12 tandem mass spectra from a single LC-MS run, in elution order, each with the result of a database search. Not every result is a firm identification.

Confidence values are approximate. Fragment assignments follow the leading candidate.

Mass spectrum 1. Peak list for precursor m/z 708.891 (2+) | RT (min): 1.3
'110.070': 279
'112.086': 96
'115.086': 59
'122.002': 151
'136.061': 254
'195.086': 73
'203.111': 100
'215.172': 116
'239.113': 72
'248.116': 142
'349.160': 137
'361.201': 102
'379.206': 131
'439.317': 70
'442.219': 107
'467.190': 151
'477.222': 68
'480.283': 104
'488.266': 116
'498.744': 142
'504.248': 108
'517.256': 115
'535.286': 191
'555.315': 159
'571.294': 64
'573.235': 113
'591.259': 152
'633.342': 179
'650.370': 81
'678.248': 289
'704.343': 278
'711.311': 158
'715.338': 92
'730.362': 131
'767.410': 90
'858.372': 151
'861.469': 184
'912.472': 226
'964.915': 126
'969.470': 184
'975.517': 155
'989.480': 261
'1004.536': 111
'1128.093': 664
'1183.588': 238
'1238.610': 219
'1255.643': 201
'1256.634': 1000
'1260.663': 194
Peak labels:
y5+	650.37
y7+	861.47
y8+	975.52
y8++	488.27
b4+	767.41
y5-NH3+	633.34
immonium H	110.07
immonium R-NH3	112.09
Call: (+304.21)-HNPNHQLPR
Confidence: 90%
Backbone bonds with an ion: 3 of 8

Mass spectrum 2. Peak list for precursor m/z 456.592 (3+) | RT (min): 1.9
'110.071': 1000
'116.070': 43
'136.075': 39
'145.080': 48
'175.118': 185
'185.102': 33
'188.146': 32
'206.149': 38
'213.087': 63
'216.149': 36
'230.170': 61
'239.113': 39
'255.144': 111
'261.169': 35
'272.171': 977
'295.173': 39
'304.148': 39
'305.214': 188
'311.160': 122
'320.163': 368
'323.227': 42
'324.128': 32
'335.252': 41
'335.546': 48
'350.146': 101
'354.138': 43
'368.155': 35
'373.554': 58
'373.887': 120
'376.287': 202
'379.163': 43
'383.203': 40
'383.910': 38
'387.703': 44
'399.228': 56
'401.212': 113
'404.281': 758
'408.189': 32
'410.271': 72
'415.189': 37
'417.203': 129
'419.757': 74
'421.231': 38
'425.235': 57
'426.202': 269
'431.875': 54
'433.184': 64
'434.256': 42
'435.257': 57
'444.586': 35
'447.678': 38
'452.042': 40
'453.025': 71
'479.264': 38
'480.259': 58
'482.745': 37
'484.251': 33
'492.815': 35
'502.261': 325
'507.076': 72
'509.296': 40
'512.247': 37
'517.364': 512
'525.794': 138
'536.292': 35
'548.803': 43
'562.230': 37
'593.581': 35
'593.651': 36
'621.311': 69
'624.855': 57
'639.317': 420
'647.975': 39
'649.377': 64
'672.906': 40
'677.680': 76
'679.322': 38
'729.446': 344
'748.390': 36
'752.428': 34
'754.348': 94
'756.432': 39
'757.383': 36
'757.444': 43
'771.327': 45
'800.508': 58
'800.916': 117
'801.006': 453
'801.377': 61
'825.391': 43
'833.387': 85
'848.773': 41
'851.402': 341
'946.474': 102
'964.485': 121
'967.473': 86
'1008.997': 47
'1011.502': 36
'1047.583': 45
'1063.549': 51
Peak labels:
y1+	175.12
y2+	272.17
y3+	401.21
y4+	502.26
y5+	639.32
y5++	320.16
y6+	754.35
y7+	851.40
y7++	426.20
y8+	964.49
y8++	482.75
b1+	404.28
b2+	517.36
b4+	729.45
b7++	548.80
y2-NH3+	255.14
y3-H2O+	383.20
y4-H2O+	484.25
y5-H2O+	621.31
y5-H2O++	311.16
y7-H2O+	833.39
y7-H2O++	417.20
y8-H2O+	946.47
a1+	376.29
internal PD	213.09
internal HT	239.11
internal PDH	350.15
internal DHT	354.14
internal HTE	368.16
immonium H	110.07
intact tag	305.21
Call: (+304.21)-VLPDHTEPR
Confidence: 99%
Backbone bonds with an ion: 8 of 8

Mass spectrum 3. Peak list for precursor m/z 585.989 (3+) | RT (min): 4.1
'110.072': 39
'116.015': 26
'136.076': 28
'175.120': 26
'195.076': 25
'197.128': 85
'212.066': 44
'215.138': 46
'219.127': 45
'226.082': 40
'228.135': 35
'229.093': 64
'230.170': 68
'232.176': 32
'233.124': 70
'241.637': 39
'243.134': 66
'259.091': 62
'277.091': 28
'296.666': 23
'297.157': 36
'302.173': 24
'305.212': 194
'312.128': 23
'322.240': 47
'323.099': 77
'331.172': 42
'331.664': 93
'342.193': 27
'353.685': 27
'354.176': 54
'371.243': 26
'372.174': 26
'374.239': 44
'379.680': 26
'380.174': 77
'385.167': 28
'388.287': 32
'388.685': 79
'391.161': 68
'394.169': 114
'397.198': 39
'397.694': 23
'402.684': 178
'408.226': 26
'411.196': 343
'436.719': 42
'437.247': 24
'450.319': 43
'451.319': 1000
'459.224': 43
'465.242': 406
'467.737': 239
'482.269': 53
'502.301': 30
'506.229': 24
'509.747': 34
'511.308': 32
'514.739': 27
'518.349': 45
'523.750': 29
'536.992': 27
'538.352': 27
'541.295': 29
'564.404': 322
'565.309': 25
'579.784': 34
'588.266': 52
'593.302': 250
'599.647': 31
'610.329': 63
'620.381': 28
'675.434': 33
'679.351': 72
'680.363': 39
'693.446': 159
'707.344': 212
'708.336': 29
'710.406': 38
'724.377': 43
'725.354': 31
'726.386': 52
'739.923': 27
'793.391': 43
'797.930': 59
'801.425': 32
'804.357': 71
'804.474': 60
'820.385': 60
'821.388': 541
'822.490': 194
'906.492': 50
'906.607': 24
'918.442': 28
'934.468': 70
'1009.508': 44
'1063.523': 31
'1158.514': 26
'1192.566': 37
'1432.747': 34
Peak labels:
y1+	451.32
y2+	564.40
y3+	693.45
y4+	822.49
b1+	465.24
b2+	593.30
b3+	707.34
b4+	821.39
b5+	934.47
b6+	1063.52
b7+	1192.57
y3-H2O+	675.43
y4-H2O+	804.47
b4-NH3+	804.36
a1+	437.25
a2+	565.31
a3+	679.35
a4+	793.39
internal LE-CO	215.14
internal NL	228.14
internal NN	229.09
internal LE	243.13
internal EE	259.09
internal LEE	372.17
intact tag	305.21
Call: (+304.21)-C(+57.02)QNNLEEIK(+304.21)
Confidence: 99%
Backbone bonds with an ion: 8 of 8

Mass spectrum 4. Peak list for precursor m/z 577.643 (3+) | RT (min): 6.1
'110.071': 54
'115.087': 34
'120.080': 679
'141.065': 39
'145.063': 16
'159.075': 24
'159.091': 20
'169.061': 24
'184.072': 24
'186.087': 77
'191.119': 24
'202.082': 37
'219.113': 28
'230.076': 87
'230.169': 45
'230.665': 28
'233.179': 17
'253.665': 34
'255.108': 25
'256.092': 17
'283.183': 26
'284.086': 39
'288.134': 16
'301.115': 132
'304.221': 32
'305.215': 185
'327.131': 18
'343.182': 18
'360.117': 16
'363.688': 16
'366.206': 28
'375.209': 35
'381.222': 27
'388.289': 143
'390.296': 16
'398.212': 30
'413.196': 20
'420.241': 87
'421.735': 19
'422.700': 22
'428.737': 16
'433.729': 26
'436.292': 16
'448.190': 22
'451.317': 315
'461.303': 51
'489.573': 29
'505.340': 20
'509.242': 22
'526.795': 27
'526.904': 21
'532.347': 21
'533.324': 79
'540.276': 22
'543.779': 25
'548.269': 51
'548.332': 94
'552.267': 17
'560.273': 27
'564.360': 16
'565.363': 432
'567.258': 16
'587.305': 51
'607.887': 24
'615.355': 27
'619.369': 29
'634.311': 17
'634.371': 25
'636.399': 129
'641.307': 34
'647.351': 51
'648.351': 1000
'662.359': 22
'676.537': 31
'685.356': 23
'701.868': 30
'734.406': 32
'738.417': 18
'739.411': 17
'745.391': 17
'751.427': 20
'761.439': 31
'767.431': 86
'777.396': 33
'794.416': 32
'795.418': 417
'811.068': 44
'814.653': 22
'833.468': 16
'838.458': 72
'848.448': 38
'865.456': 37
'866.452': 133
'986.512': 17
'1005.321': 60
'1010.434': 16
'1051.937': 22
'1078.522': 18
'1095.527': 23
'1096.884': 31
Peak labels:
y1+	451.32
y2+	565.36
y2++	283.18
y3+	636.40
y4+	751.43
y5+	865.46
b1+	420.24
b2+	533.32
b3+	648.35
b4+	795.42
b5+	866.45
b7+	1095.53
y2-NH3+	548.33
y3-NH3+	619.37
y4-NH3+	734.41
b5-H2O+	848.45
a5+	838.46
internal AN	186.09
internal FA-CO	191.12
internal ND-CO	202.08
internal FA	219.11
internal ND	230.08
internal AND	301.12
immonium F	120.08
intact tag	305.22
Call: (+304.21)-DLDFANDANK(+304.21)
Confidence: 99%
Backbone bonds with an ion: 9 of 9

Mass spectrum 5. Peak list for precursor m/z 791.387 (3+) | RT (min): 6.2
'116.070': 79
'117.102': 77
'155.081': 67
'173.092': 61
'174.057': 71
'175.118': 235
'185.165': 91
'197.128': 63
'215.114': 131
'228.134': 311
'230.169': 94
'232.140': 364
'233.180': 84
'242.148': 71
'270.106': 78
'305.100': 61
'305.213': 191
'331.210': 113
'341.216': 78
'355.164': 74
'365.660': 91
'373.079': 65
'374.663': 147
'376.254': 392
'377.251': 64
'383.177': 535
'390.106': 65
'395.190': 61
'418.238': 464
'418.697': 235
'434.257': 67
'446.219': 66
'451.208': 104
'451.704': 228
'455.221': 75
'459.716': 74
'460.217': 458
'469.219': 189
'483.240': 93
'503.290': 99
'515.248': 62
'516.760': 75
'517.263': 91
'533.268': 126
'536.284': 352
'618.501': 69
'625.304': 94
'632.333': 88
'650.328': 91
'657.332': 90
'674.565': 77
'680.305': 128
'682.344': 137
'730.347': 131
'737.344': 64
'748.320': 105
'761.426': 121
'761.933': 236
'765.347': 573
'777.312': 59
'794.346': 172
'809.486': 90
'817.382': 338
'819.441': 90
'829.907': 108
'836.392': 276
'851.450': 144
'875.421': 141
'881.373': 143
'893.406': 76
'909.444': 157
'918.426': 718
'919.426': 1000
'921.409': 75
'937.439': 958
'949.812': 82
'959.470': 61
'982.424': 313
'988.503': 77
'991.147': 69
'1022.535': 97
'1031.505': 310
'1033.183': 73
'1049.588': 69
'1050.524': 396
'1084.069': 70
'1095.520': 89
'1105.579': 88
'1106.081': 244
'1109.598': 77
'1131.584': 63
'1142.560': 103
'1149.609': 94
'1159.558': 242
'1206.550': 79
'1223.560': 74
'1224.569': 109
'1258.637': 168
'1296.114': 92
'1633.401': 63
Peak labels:
y1+	175.12
y2+	232.14
y3+	331.21
y4+	418.24
y5+	533.27
y6+	680.31
y7+	794.35
y8+	881.37
y9+	982.42
y10+	1095.52
y11+	1223.56
b1+	376.25
b2+	536.28
b3+	650.33
b4+	765.35
b5+	836.39
b6+	937.44
b7+	1050.52
b8+	1149.61
y2-NH3+	215.11
y5-H2O+	515.25
y7-CH4SO+	730.35
y7-NH3+	777.31
y8-CH4SO+	817.38
y9-CH4SO+	918.43
y11-NH3+	1206.55
y12-CH4SO+	1258.64
b4-NH3+	748.32
b6-H2O+	919.43
b8-H2O+	1131.58
a6+	909.44
a7+	1022.54
internal AT-H2O	155.08
internal AT	173.09
internal VQ	228.13
internal QI	242.15
internal C(+57.02)ND	390.11
intact tag	305.21
y11+ isotope	1224.57
Call: (+304.21)-AC(+57.02)NDATLVQITSNM(+15.99)DSVGR
Confidence: 99%
Backbone bonds with an ion: 18 of 18

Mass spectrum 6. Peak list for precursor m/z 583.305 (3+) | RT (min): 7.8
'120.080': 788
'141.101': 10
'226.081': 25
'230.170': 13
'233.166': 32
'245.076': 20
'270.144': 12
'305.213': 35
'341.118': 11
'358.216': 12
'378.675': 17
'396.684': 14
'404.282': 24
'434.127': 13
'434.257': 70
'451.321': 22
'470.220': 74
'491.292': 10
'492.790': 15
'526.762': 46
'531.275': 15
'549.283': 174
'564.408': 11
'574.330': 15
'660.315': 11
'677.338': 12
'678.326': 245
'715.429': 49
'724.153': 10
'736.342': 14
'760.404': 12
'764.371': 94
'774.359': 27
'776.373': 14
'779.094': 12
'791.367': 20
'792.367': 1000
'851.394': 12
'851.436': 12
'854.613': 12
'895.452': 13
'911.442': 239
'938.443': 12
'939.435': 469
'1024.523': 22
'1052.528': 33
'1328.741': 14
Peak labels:
y1+	451.32
y2+	564.41
b1+	434.26
b2+	549.28
b3+	678.33
b2-H2O+	531.28
b3-H2O+	660.32
intact tag	305.21
Call: (+304.21)-EDEDYMPIK(+304.21)
Confidence: 90%
Backbone bonds with an ion: 5 of 8

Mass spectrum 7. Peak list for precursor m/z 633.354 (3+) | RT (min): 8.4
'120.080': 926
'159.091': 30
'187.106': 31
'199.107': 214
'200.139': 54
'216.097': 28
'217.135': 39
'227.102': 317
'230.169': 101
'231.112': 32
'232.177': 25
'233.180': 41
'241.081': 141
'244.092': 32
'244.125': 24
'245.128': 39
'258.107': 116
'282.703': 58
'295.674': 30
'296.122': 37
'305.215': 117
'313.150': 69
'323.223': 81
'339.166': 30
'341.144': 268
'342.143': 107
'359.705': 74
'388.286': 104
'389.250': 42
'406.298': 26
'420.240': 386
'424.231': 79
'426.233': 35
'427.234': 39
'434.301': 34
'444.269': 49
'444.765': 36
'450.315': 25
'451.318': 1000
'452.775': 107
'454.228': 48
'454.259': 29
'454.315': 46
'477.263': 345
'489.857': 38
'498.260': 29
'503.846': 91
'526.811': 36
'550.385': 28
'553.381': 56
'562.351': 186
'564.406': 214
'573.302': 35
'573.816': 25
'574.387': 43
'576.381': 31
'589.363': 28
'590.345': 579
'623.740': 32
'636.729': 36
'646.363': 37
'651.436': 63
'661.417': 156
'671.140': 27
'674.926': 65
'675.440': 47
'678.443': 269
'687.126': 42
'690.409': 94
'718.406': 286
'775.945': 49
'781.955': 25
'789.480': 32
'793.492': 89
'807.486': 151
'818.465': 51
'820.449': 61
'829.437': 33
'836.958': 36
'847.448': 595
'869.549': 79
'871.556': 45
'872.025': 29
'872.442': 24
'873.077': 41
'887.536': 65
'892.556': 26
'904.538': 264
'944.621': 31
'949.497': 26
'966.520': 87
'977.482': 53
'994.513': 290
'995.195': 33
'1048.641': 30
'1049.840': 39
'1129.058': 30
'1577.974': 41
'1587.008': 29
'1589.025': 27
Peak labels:
y1+	451.32
b3+	590.35
b4+	718.41
b5+	847.45
y1-NH3+	434.30
b5-H2O+	829.44
a3+	562.35
a4+	690.41
immonium F	120.08
intact tag	305.22
Call: (+304.21)-VDAQEENFLPK(+304.21)
Confidence: 55%
Competing matches: (+304.21)-VDAQEENFPLK(+304.21) (5%)

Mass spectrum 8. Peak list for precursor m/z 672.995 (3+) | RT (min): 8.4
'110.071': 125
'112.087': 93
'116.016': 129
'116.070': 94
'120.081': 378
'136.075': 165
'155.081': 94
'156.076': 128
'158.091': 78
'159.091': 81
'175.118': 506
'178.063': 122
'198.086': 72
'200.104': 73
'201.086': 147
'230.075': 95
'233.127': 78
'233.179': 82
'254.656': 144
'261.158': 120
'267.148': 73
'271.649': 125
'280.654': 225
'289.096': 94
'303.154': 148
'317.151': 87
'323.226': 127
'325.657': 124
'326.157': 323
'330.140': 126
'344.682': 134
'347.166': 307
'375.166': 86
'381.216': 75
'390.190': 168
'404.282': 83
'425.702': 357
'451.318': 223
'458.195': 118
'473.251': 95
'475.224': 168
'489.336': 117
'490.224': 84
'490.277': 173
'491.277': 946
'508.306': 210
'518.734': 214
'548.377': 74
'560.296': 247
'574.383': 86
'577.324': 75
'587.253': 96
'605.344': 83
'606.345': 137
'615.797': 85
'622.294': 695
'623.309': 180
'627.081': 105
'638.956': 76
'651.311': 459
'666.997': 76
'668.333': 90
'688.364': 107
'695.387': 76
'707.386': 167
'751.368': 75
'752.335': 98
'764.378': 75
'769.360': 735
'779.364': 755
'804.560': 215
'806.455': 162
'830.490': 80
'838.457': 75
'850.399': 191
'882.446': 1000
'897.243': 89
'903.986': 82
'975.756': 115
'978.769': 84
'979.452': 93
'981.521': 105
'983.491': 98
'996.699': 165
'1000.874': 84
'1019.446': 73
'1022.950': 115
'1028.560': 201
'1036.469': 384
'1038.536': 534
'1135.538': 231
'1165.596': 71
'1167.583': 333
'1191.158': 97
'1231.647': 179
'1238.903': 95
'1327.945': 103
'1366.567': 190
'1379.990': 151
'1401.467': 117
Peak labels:
y1+	175.12
y3+	347.17
y4+	475.22
y5+	622.29
y6+	769.36
y7+	882.45
y8+	981.52
y9+	1038.54
y10+	1167.58
b2+	491.28
b3+	651.31
b4+	779.36
b5+	850.40
b6+	979.45
b7+	1036.47
b8+	1135.54
y1-NH3+	158.09
y3-NH3+	330.14
y4-NH3+	458.20
y6-NH3+	752.34
b7-NH3+	1019.45
a3+	623.31
a4+	751.37
precursor-H2O+++	667.00
internal QA	200.10
internal AE	201.09
internal LF	261.16
internal C(+57.02)Q	289.10
immonium R-NH3	112.09
immonium F	120.08
Call: (+304.21)-GEC(+57.02)QAEGVLFFQGDR
Confidence: 99%
Backbone bonds with an ion: 12 of 14

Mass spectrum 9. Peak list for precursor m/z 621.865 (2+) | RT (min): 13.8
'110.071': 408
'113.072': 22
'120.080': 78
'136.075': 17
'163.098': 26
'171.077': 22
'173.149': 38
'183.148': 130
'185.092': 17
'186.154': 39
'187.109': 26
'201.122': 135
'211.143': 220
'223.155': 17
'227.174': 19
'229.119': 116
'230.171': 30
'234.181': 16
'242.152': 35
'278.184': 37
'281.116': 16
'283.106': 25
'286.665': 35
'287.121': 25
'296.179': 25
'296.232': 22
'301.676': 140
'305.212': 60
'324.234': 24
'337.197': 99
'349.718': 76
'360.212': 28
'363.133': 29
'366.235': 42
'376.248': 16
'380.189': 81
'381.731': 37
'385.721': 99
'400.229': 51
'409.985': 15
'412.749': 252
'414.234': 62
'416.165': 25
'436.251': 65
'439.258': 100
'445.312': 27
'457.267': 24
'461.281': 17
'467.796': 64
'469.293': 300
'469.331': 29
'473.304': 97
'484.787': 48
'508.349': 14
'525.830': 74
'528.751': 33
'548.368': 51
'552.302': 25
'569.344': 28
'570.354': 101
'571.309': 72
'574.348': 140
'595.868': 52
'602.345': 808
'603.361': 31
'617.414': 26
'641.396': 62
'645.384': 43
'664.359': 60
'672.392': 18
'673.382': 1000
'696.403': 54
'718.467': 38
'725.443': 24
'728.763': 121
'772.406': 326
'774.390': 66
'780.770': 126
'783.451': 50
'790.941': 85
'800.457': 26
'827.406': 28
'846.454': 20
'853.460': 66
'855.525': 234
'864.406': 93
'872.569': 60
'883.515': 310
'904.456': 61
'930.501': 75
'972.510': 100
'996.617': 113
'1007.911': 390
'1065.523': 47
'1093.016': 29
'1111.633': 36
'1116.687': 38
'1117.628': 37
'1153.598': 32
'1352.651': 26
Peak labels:
y5+	602.35
y5++	301.68
y6+	673.38
y6++	337.20
y7++	385.72
b1+	376.25
b2+	473.30
b3+	570.35
b4+	641.40
a2+	445.31
Call: (+304.21)-APPAALWGR
Confidence: 50%

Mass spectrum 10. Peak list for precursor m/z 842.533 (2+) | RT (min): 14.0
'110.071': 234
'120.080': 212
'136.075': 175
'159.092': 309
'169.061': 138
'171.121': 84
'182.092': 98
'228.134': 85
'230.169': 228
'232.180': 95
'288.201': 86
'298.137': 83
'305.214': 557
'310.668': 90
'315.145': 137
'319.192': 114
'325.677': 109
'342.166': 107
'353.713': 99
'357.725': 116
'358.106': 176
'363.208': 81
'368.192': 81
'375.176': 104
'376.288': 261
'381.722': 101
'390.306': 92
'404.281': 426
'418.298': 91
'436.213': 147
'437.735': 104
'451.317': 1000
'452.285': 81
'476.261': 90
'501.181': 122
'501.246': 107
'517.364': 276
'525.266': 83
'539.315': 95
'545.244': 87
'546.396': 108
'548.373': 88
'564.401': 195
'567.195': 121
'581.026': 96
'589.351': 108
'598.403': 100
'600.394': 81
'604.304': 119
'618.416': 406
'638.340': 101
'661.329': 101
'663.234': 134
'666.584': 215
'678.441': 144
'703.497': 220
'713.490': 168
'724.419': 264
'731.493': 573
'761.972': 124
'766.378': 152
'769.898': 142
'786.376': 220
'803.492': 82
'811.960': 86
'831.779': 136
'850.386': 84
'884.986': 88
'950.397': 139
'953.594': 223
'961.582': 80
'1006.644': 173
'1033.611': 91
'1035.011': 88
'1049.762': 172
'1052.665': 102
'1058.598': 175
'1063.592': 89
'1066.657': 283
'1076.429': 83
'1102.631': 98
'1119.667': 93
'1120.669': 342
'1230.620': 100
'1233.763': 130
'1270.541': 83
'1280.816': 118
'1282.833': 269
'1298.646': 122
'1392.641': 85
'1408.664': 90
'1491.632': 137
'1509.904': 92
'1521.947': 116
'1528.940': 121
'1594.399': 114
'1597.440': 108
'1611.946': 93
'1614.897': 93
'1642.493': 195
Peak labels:
y1+	451.32
y2+	564.40
y3+	678.44
y6+	1066.66
b1+	404.28
b2+	517.36
b3+	618.42
b4+	731.49
b6+	1006.64
b7+	1120.67
b8+	1233.76
b3-H2O+	600.39
b4-H2O+	713.49
a1+	376.29
a4+	703.50
immonium F	120.08
intact tag	305.21
Call: (+304.21)-VLTLFQNIK(+304.21)
Confidence: 99%
Backbone bonds with an ion: 7 of 8

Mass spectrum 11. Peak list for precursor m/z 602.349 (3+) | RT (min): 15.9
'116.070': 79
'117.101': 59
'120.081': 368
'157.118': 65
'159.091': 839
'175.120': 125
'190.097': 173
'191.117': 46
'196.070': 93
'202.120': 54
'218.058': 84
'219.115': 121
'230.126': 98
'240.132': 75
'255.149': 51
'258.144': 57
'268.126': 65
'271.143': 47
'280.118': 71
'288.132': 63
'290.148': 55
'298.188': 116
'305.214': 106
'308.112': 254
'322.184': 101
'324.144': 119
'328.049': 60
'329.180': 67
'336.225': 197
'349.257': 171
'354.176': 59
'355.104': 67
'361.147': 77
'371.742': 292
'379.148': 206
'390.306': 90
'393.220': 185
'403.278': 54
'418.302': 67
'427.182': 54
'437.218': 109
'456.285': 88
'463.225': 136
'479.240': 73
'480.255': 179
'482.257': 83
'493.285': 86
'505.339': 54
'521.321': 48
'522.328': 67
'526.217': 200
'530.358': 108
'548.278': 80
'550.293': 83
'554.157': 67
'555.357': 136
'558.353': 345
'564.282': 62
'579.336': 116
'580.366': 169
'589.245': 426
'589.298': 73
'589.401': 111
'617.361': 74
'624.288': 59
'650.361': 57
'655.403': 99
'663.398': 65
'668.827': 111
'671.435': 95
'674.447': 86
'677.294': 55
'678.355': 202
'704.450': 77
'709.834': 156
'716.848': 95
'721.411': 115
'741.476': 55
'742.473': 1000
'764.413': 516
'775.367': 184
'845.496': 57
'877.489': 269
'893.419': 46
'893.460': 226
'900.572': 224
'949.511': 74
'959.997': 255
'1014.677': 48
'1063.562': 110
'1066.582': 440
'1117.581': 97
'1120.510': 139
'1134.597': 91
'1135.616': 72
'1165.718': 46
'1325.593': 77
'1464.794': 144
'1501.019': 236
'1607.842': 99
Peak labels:
y1+	175.12
y2+	322.18
y3+	393.22
y4+	480.26
y5+	579.34
y6+	650.36
y7+	764.41
y8+	877.49
y9+	1063.56
y10+	1134.60
b3+	558.35
b4+	671.44
b5+	742.47
y4-NH3+	463.23
y10-NH3+	1117.58
a3+	530.36
internal AVS-H2O	240.13
internal AVS	258.14
internal AVSA	329.18
immonium F	120.08
immonium W	159.09
intact tag	305.21
Call: (+304.21)-GPVLAWINAVSAFR
Confidence: 99%
Backbone bonds with an ion: 11 of 13

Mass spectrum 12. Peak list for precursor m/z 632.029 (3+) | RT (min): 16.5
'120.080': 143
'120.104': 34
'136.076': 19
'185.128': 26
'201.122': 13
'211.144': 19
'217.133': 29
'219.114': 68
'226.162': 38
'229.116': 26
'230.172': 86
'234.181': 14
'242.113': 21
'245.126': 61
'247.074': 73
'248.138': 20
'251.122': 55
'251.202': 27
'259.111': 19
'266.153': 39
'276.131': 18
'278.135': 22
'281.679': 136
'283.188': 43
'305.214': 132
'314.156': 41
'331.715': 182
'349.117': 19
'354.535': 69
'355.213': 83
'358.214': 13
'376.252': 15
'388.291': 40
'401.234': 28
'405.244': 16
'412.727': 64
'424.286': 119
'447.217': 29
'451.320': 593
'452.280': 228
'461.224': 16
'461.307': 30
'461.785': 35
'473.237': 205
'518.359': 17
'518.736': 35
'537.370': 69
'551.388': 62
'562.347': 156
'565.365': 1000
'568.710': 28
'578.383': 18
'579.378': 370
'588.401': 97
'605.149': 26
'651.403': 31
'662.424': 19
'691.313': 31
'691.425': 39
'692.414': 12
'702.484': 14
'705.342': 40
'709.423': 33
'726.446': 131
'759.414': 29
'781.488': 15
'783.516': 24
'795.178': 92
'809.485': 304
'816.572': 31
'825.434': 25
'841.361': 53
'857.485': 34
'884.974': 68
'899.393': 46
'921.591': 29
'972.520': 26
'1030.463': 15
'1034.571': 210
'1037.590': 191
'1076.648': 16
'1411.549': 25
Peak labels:
y1+	451.32
y1++	226.16
y2+	579.38
y3+	726.45
y4+	857.49
y5+	972.52
b1+	452.28
b2+	565.37
b3+	662.42
b4+	809.49
b6+	1037.59
y2-NH3+	562.35
y2-NH3++	281.68
y3-NH3+	709.42
y3-NH3++	355.21
a1+	424.29
a2+	537.37
a4+	781.49
internal LD-CO	201.12
internal LP	211.14
internal PF-CO	217.13
internal LD	229.12
internal PF	245.13
internal DM	247.07
internal FQ-CO	248.14
internal FQ	276.13
internal LPF	358.21
internal PFLD	473.24
immonium F	120.08
intact tag	305.21
Call: (+304.21)-FLPFLDMFQK(+304.21)
Confidence: 99%
Backbone bonds with an ion: 9 of 9

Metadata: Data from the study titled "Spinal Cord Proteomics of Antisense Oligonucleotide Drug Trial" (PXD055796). Taxonomy: Homo sapiens. The sample: run type: fraction series; material: spinal cord tissue; extract: high-pH reversed-phase peptide fraction; fraction: 62. Digestion: trypsin. Fragmentation by HCD; spectra measured on Orbitrap Astral.